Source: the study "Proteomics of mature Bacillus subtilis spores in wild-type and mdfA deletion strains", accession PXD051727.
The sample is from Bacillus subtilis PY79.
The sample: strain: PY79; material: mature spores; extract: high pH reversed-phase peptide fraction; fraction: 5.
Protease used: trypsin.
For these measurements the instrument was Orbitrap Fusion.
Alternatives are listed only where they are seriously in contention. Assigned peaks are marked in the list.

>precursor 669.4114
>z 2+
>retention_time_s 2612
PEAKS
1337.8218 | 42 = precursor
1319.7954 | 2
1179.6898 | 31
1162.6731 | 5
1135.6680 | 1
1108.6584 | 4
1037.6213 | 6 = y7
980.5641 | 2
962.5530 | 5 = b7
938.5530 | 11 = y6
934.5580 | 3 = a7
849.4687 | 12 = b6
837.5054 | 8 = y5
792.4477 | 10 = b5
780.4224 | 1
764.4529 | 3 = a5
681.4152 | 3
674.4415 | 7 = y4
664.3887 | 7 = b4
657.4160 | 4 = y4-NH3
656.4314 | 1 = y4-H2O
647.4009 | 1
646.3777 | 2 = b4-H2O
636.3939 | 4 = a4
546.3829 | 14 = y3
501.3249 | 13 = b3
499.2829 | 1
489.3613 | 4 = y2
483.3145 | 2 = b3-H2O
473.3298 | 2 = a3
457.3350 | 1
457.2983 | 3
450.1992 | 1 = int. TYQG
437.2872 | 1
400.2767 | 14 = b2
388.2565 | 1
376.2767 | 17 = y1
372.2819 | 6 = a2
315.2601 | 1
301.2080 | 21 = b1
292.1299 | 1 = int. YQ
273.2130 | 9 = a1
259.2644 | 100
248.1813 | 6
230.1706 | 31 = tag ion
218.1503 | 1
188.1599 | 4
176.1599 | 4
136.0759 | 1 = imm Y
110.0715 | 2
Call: [TMT6plex]-AVTYQGIK[TMT6plex]
Probability: 99%
Modified residues: a TMT 6/10/11-plex tag on the N-terminus and a TMT 6/10/11-plex tag on K8; Error: -2.8 ppm; Matched intensity: 60%; Bond coverage: 7 of 7; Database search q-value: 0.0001; Protein match: Uncharacterized zinc-type alcohol dehydrogenase-like protein AdhB (adhB, O06012); Location: 3-10; Taxon: Bacillus subtilis; Precursor neutral mass: 1336.808 Da; Order taken from the database: none